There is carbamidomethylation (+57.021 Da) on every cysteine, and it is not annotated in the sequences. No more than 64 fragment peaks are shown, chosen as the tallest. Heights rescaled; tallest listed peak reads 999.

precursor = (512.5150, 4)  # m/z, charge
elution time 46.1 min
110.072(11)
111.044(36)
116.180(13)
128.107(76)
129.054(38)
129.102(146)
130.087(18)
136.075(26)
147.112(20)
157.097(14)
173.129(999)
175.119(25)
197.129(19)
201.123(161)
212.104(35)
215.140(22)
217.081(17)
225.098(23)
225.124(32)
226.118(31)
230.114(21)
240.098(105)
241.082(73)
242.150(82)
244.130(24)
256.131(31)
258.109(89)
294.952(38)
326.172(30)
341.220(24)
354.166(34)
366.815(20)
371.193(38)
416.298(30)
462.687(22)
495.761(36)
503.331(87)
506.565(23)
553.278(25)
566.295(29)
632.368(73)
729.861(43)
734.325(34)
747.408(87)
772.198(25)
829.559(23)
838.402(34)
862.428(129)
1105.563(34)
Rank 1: SIQEIQELDKDDESLRK at M+1 [strong, 90%]
Formula: C85H144N24O34
Calculated mass: 2045.0277 Da
Explained intensity: 73%
Source protein: Rho GDP-dissociation inhibitor 1 (ARHGDIA, P52565)
Residues: 34-50
Residues the ladder does not order: S1-I2, Q3-L8, L15-R16
Identified fragments:
110.072(11) (?)
111.044(36) (?)
116.180(13) (?)
128.107(76) (?)
129.054(38) (?)
129.102(146) (y(1)-H2O)
130.087(18) (y(1)-NH3)
136.075(26) (?)
147.112(20) (y(1))
157.097(14) (?)
173.129(999) (a(2))
175.119(25) (?)
197.129(19) (?)
201.123(161) (b(2))
212.104(35) (?)
215.140(22) (?)
217.081(17) (int ES)
225.098(23) (?)
225.124(32) (?)
226.118(31) (?)
230.114(21) (int QE-CO)
240.098(105) (int QE-H2O)
241.082(73) (?)
242.150(82) (int IQ)
244.130(24) (int DK)
256.131(31) (?)
258.109(89) (int QE)
294.952(38) (?)
326.172(30) (?)
341.220(24) (?)
354.166(34) (?)
366.815(20) (?)
371.193(38) (int IQE)
416.298(30) (y(3))
462.687(22) (?)
495.761(36) (y(8)++)
503.331(87) (y(4))
506.565(23) (?)
553.278(25) (y(9)++)
566.295(29) (?)
632.368(73) (y(5))
729.861(43) (y(12)-NH3++)
734.325(34) (?)
747.408(87) (y(6))
772.198(25) (?)
829.559(23) (?)
838.402(34) (?)
862.428(129) (y(7))
1105.563(34) (y(9))

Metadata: Material from Homo sapiens was analysed. Cleavage enzyme: trypsin. Precursor fragmentation: HCD.